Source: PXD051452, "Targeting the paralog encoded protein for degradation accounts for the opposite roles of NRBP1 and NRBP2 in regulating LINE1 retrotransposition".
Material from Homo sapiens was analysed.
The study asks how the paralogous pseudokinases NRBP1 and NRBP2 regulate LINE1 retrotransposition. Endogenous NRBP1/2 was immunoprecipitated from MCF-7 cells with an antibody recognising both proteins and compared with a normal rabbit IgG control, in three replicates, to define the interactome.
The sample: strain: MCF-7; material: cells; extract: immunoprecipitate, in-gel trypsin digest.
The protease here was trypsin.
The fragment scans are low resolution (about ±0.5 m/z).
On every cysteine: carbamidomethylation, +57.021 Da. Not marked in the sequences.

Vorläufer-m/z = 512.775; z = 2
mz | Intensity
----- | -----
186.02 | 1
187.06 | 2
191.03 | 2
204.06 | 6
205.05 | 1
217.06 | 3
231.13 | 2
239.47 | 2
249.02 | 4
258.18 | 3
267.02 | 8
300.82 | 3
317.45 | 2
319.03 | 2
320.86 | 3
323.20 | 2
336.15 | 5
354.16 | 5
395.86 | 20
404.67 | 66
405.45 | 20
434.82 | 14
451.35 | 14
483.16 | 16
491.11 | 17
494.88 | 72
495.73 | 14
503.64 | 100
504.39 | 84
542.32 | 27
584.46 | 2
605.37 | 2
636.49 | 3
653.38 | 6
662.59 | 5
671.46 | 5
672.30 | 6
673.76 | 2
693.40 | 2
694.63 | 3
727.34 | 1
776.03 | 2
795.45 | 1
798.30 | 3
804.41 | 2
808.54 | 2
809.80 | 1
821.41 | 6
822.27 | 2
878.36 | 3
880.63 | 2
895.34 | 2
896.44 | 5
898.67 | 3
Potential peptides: {"TDHEPLKGK": "firm, 99%"}
Modified residues: none; Chemical formula: C44H73N13O15; Matched intensity: 46%; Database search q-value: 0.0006
Identified fragments: 204.06 -> y2, 542.32 -> y5, 671.46 -> y6, 808.54 -> y7, 404.67 -> y7²⁺, 217.06 -> b2, 354.16 -> b3, 483.16 -> b4, 693.40 -> b6, 821.41 -> b7, 878.36 -> b8, 653.38 -> y6-H2O, 395.86 -> y7-H2O²⁺, 804.41 -> b7-NH3, 503.64 -> parent-H2O²⁺, 822.27 -> b7+i